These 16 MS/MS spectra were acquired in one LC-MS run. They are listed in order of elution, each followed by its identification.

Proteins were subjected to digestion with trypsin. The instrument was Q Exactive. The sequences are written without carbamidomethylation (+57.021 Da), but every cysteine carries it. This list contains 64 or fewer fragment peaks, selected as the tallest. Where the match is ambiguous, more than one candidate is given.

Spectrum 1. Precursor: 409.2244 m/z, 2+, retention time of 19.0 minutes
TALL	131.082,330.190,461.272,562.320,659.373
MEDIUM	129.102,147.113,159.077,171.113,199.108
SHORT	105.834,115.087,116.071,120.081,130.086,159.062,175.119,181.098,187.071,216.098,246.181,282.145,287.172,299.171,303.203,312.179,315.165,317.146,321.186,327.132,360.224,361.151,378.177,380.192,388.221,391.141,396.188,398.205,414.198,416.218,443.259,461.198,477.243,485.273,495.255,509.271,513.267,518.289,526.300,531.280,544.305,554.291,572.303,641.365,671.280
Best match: SAPTTGGVK (prob. 99%)
Mass error: +0.1 ppm
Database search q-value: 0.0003
Marked peaks:
ion	m/z
y7 2+	330.190
a2	131.082
y6	562.320
y7	659.373
y5	461.272
b2	159.077
y1	147.113
int PT-CO	171.113
y1-H2O	129.102
int PT	199.108
y4	360.224
y1-NH3	130.086
int PTTGGV	513.267
int PTTGG	414.198
y6-H2O	544.305
int PT-H2O	181.098
y7-H2O	641.365
y3	303.203
int TGG	216.098
int TGGV	315.165
y7-H2O 2+	321.186
int TTGG	317.146
y5-H2O	443.259
y2	246.181

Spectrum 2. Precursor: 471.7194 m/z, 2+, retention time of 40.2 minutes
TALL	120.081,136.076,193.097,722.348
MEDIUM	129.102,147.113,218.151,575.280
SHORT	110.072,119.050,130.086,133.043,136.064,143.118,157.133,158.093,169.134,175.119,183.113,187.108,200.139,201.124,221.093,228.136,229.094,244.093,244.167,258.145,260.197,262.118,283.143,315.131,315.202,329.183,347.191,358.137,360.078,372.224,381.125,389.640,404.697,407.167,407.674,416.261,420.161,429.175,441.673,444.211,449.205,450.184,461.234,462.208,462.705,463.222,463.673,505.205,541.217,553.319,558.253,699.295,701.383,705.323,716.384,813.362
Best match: GYFNNEAK (prob. 99%)
Mass error: -0.1 ppm
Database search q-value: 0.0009
Marked peaks:
ion	m/z
a2	193.097
Imm-Y	136.076
Imm-F	120.081
y6	722.348
y1-H2O	129.102
y5	575.280
y1	147.113
y2	218.151
y4	461.234
y1-NH3	130.086
int FN	262.118
y2-H2O	200.139
b2	221.093
y5-NH3	558.253
int NNE	358.137
int FNNE	505.205
y2-NH3	201.124
int NE	244.093
y3-H2O	329.183
y6-NH3	705.323
int NN	229.094
int NEA	315.131
y3	347.191
int NNEA	429.175
y4-NH3	444.211

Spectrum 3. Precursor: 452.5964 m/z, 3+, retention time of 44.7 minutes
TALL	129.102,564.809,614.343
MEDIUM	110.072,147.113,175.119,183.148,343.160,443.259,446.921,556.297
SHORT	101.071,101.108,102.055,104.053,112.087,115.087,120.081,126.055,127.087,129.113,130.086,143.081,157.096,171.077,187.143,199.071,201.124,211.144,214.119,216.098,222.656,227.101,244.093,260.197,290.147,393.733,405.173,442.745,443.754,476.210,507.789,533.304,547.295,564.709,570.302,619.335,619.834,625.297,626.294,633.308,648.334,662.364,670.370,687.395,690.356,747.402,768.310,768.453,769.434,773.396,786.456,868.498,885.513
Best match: KVNEVVNEIRR (prob. 99%)
Mass error: -0.5 ppm
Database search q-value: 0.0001
Marked peaks:
ion	m/z
y9 2+	564.809
y10 2+	614.343
y1	175.119
y7 2+	443.259
int VNE	343.160
p-NH3 3+	446.921
y9-NH3 2+	556.297
int NE	244.093
y5-NH3	670.370
y6-NH3	769.434
y8 2+	507.789
y3 2+	222.656
y5	687.395
y6 2+	393.733
y7-NH3	868.498
Imm-R-NH3	112.087
b2-NH3	211.144
y6-H2O	768.453
int VN	214.119
Imm-E	102.055
Imm-R	129.113
y6	786.456
a1	101.108
int NE-CO	216.098
y7	885.513

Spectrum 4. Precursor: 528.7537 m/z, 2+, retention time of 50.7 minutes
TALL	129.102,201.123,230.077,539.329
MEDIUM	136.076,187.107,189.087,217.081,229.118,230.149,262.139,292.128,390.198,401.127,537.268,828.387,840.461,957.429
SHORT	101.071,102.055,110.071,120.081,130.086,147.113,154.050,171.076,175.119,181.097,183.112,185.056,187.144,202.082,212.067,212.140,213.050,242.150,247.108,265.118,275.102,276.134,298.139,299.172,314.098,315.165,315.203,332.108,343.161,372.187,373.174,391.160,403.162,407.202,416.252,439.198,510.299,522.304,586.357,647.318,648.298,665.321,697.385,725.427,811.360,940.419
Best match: VEYQFQDK (prob. 99%)
Mass error: +0.4 ppm
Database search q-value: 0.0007
Marked peaks:
ion	m/z
a2	201.123
y1-H2O	129.102
y4	537.268
Imm-Y	136.076
y6	828.387
b2	229.118
y2	262.139
y7	957.429
y3	390.198
y5-NH3	648.298
y1	147.113
y3-NH3	373.174
Imm-E	102.055
Imm-Q	101.071
Imm-F	120.081
int FQD	391.160
y5	665.321
y3-H2O	372.187
y1-NH3	130.086
y5-H2O	647.318
y6-NH3	811.360
int YQF	439.198

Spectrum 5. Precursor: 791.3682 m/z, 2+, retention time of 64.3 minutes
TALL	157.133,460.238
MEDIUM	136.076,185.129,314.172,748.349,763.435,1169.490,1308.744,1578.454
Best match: AIEVSSNEYEPSEK (prob. 90%)
Mass error: +0.8 ppm
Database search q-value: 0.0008
Marked peaks:
ion	m/z
y4	460.238
a2	157.133
b3	314.172
b2	185.129
Imm-Y	136.076
y10	1169.490

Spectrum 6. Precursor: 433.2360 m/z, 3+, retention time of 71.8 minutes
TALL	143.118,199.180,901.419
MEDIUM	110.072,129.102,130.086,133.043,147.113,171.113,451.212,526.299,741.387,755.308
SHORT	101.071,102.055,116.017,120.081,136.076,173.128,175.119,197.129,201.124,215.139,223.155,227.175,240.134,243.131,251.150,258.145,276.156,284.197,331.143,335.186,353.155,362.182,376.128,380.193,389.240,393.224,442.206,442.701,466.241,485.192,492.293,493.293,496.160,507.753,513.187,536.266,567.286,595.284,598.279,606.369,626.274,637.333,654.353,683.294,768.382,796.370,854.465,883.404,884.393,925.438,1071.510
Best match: LLGICSQHLEK (prob. 99%)
Mass error: +0.1 ppm
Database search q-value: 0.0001
Marked peaks:
ion	m/z
int LG-CO	143.118
a2	199.180
y7	901.419
y6	741.387
Imm-C(cam)	133.043
y7 2+	451.212
y1-H2O	129.102
y1	147.113
Imm-H	110.072
y4	526.299
y1-NH3	130.086
int LG	171.113
int CSQH	513.187
b2	227.175
y7-NH3 2+	442.701
y2-H2O	258.145
y2	276.156
y3	389.240
y7-NH3	884.393
int HL	251.150
int SQH	353.155
int LE-CO	215.139
int GIC	331.143
int SQHL	466.241
int HLE	380.193
y5-NH3	637.333
int HLE-H2O	362.182
y9 2+	536.266
y7-H2O 2+	442.206
Imm-E	102.055
int HL-CO	223.155
b10-H2O 2+	567.286
y5	654.353
int CSQ	376.128
b3	284.197
y7-H2O	883.404
Imm-Q	101.071
y8 2+	507.753
int LE	243.131

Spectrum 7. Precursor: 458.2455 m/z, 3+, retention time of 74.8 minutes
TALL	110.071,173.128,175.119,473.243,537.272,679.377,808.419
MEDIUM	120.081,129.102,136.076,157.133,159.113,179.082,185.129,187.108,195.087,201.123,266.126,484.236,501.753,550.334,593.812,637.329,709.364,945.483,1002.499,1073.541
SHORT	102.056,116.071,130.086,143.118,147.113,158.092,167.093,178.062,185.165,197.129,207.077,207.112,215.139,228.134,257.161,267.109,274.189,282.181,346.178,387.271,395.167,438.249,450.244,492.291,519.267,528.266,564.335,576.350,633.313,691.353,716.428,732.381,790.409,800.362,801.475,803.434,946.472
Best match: VSLAGHEEYIVR (prob. 99%)
Mass error: +0.0 ppm
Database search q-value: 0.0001
Marked peaks:
ion	m/z
y6	808.419
y9 2+	537.272
y7 2+	473.243
int SL-CO	173.128
y1	175.119
y5	679.377
Imm-H	110.071
Imm-Y	136.076
y8	1002.499
y8 2+	501.753
a2	159.113
y11 2+	637.329
y9	1073.541
int SL	201.123
b2	187.108
y4	550.334
int GH	195.087
y10 2+	593.812
int LA-CO	157.133
y7	945.483
int AGH	266.126
int LA	185.129
y9-H2O 2+	528.266
y2	274.189
y6-H2O	790.409
y3	387.271
int GH-CO	167.093
y2-NH3	257.161
y1-NH3	158.092
int HE	267.109
b3-H2O	282.181
Imm-E	102.056
int AGHE	395.167

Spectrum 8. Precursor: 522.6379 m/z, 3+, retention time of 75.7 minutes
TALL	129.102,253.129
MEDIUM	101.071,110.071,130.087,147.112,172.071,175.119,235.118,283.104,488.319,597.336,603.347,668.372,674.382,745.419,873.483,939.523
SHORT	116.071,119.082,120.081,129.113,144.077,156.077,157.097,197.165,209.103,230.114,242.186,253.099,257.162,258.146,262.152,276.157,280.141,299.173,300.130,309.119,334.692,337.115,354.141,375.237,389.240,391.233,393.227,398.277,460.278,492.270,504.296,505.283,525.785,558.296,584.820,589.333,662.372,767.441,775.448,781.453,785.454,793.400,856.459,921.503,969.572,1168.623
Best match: KLGVTQGTIAHALEK (prob. 99%)
Mass error: -1.2 ppm
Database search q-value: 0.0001
Marked peaks:
ion	m/z
y1-H2O	129.102
Imm-H	110.071
y6	668.372
y1	147.112
y9	939.523
y1-NH3	130.087
y5	597.336
Imm-Q	101.071
y4	460.278
b8	785.454
y2-H2O	258.146
y7	781.453
int AHA	280.141
y11	1168.623
y11 2+	584.820
y5 2+	299.173
b4	398.277
b2	242.186
b8 2+	393.227
y2	276.157
y10-NH3 2+	525.785
y7 2+	391.233
y6 2+	334.692
b10	969.572
y3	389.240
b12 2+	589.333
b8-H2O	767.441

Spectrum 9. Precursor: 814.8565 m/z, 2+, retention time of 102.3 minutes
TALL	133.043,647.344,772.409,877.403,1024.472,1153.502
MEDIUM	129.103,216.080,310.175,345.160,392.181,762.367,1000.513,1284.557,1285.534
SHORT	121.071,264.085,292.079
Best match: IACMEFDDSTNGLR (prob. 90%)
Mass error: +0.9 ppm
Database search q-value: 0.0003
Marked peaks:
ion	m/z
y9	1024.472
y10	1153.502
Imm-C(cam)	133.043
y8	877.403
y6	647.344
b3	345.160
y11	1284.557
y7	762.367
int CM	292.079
int CM-CO	264.085

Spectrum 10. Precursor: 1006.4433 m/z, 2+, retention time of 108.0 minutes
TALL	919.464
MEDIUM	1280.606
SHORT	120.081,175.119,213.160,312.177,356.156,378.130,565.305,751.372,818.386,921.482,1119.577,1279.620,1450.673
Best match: FDDPSGNCLSPAGEYNLR (prob. 90%)
Mass error: -1.0 ppm
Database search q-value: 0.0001
Marked peaks:
ion	m/z
y8	919.464
y10	1119.577
y6	751.372
y4	565.305
y11	1279.620
int PSGN	356.156
y13	1450.673
y1	175.119
b3	378.130
Imm-F	120.081

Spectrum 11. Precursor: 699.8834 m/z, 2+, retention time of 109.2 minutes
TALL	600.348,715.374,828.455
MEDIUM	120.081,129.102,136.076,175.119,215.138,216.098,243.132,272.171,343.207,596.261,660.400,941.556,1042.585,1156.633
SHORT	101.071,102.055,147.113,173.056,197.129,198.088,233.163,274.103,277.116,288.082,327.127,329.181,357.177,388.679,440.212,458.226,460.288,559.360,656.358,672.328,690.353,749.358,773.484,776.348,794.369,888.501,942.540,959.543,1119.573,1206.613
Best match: LENTLLDGSIAPR (prob. 99%)
Mass error: +0.6 ppm
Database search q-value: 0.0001
Marked peaks:
ion	m/z
y8	828.455
y7	715.374
y6	600.348
b2	243.132
y9	941.556
a2	215.138
y2	272.171
y11	1156.633
y1	175.119
int NT	216.098
y3	343.207
y10	1042.585
b4-H2O	440.212
a3	329.181
int NT-H2O	198.088
b4	458.226
b3	357.177
int DG	173.056
Imm-E	102.055

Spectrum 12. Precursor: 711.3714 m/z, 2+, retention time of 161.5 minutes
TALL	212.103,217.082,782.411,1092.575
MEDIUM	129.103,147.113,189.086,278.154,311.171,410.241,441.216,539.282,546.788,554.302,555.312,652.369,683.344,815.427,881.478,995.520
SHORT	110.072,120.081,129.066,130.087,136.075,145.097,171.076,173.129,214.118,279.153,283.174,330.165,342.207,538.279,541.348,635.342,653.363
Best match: TDLPNVVELYMK (prob. 99%)
Mass error: +0.7 ppm
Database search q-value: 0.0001
Marked peaks:
ion	m/z
b2	217.082
y9	1092.575
int PN	212.103
y6	782.411
int PNV	311.171
y8	995.520
y5	683.344
a2	189.086
y3	441.216
y9 2+	546.788
y7	881.478
y4	554.302
y1	147.113
y2	278.154
int PNVVEL	652.369
y1-H2O	129.103
int PNVV	410.241
int PNVVE	539.282
b3	330.165
Imm-Y	136.075
y1-NH3	130.087
y9-NH3 2+	538.279
int NV	214.118

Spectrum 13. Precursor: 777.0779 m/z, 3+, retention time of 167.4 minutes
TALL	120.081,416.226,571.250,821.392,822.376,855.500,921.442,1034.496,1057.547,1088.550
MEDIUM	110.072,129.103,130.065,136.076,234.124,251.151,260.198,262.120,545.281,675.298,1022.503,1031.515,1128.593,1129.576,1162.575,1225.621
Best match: LHPGGPFDPLGLASDPDQAALLK (prob. 90%)
Mass error: +0.2 ppm
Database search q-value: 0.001
Marked peaks:
ion	m/z
y8	855.500
b11	1088.550
Imm-F	120.081
int PGGPFD	571.250
b8	821.392
y10	1057.547
y11	1128.593
y2	260.198
y1-H2O	129.103
b10	1031.515
b2	251.151
Imm-H	110.072

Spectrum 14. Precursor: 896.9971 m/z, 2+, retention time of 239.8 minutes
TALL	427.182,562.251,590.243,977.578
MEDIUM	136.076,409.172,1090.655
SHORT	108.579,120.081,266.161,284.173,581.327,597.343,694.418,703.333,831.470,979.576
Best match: [Gln->pyro-Glu]-QLSDYIIPALVEALHK (prob. 90%)
Mass error: +1.4 ppm
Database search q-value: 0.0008
Marked peaks:
ion	m/z
y9	977.578
b4	427.182
b5	590.243
a5	562.251
y10	1090.655
Imm-Y	136.076
b4-H2O	409.172
b6	703.333
int PALVEA	581.327
y2	284.173
y2-H2O	266.161
y5	597.343

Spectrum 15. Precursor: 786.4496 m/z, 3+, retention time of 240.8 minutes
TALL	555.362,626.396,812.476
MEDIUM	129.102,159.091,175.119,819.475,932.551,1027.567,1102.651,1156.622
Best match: NILDHLLLLGVESQWAPVALR (prob. 90%)
Mass error: +0.1 ppm
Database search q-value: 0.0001
Marked peaks:
ion	m/z
y5	555.362
y7	812.476
y6	626.396
b7	819.475
Imm-W	159.091
b10	1102.651
y9	1027.567
y10	1156.622
b8	932.551
y1	175.119

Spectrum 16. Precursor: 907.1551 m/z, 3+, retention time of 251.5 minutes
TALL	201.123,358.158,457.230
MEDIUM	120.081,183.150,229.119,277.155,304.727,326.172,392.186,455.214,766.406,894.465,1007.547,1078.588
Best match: DIEVLYLIEPIDEVAIQNLQTYK (prob. 90%)
Mass error: +2.5 ppm
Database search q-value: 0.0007
Marked peaks:
ion	m/z
b3	358.158
b4	457.230
a2	201.123
b2	229.119
y9	1078.588
y7	894.465
y8	1007.547
y6	766.406
int EPID	455.214
int LY	277.155
int PID	326.172